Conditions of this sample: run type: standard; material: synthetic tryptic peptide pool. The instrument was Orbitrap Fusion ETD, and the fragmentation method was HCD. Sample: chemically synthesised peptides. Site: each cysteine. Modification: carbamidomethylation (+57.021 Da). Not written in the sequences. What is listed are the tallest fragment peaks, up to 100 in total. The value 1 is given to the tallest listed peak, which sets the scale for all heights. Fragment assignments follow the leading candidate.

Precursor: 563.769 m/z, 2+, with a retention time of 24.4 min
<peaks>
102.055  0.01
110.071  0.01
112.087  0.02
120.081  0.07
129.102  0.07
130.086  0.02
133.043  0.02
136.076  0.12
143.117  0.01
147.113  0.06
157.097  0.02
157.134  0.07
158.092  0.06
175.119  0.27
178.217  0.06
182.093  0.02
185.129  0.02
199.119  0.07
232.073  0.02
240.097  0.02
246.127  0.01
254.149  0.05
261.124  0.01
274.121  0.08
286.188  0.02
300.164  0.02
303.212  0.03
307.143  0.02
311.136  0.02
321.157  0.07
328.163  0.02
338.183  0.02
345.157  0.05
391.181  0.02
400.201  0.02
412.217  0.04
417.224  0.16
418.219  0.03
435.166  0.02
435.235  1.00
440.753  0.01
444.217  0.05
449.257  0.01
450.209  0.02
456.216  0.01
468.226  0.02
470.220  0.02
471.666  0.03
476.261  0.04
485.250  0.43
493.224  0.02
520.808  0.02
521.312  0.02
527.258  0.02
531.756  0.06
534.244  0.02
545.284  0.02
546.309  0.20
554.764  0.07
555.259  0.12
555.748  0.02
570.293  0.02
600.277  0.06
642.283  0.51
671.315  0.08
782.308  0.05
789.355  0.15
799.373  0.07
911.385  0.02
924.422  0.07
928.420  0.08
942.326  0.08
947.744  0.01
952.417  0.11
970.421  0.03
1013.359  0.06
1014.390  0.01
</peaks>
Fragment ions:
imm E: 102.055
imm R-17: 112.087
imm F: 120.081
imm Y: 136.076
y1-17: 158.092
y1: 175.119
b1: 199.119
a2: 300.164
b2-17: 311.136
y2-17: 321.157
b2: 328.163
y2: 338.183
y6-18(2+): 391.181
b3: 456.216
y3-17: 468.226
y3: 485.250
b4: 527.258
precursor-18(2+): 554.764
precursor-17(2+): 555.259
y4: 600.277
b5: 642.283
y5: 671.315
b6: 789.355
y6: 799.373
y7-17: 911.385
a7: 924.422
y7: 928.420
b7: 952.417
Candidate: (ac)-REQADFYR - high
Modified residues: acetylation on the N-terminus
Share of listed intensity explained: 48%
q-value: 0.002